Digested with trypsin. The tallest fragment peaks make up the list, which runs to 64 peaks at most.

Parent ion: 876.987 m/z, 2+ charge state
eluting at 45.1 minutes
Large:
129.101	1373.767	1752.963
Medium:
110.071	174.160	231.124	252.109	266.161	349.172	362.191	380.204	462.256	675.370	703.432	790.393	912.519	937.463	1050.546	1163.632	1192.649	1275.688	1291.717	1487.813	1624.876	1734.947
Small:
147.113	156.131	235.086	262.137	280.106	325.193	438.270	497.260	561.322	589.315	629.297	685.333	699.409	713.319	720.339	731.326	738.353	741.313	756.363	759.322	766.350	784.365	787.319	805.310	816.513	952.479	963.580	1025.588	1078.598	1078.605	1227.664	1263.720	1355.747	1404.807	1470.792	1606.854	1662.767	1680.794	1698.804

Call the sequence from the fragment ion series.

The precursor, m/z 876.987 with charge state 2+, has neutral mass 1751.959 Da.

y ladder from the C-terminus, baseline water + proton = 19.018:
y1 147.113: +128.095 = K
y2 262.137: +115.024 = D
y3 349.172: +87.035 = S
y4 462.256: +113.084 = L/I
y5 561.322: +99.066 = V
y6 675.370: +114.048 = N
y7 790.393: +115.023 = D
y8 937.463: +147.070 = F
y9 1050.546: +113.083 = L/I
y10 1163.632: +113.086 = L/I
y12 1373.767: +210.135 = a gap that could be L/I + P
y13 1487.813: +114.046 = N
y14 1624.876: +137.063 = H
Subtract the last y ion from the whole peptide (MH+): 128.09 = K

b series, N-terminal end first, starting from the mass of a proton (1.007):
b2 266.161: +265.154 = a gap that could be H + K
b3 380.204: +114.043 = N
b ion 703.432: +323.228 = an unassigned stretch
b ion 816.513: +113.081 = L/I
b ion 963.580: +147.067 = F
b ion 1078.605: +115.025 = D
b ion 1192.649: +114.044 = N
b ion 1291.717: +99.068 = V
b ion 1404.807: +113.090 = L/I
b ion 1606.854: +202.047 = a gap that could be D + S
(MH+ - H2O) less the final b ion: 128.10 = K

These steps get as far as KHN[210.135]LLFDNVLSDK, leaving the gaps open. Any L could be I.

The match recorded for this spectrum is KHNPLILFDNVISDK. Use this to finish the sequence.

210.135 Da is PL, whose residues add up to 210.137.
Its calculated mass is 1751.957 Da, and the precursor gives 1751.959.

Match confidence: 99%
Identified fragments: 1752.963 -> parent | 1373.767 -> y12 | 129.101 -> y1-H2O | 1050.546 -> y9 | 1487.813 -> y13 | 1624.876 -> y14 | 380.204 -> b3 | 252.109 -> int(HN) | 349.172 -> y3 | 1291.717 -> b11 | 110.071 -> imm(H) | 266.161 -> b2 | 937.463 -> y8 | 362.191 -> b3-H2O | 1163.632 -> y10 | 1192.649 -> b10 | 462.256 -> y4 | 675.370 -> y6 | 703.432 -> b6 | 790.393 -> y7 | 147.113 -> y1 | 262.137 -> y2 | 816.513 -> b7 | 1404.807 -> b12 | 1078.605 -> b9 | 1606.854 -> b14 | 1263.720 -> a11 | 561.322 -> y5 | 1355.747 -> y12-H2O | 438.270 -> int(NPLI) | 699.409 -> int(PLILFD) | 963.580 -> b8 | 1470.792 -> y13-NH3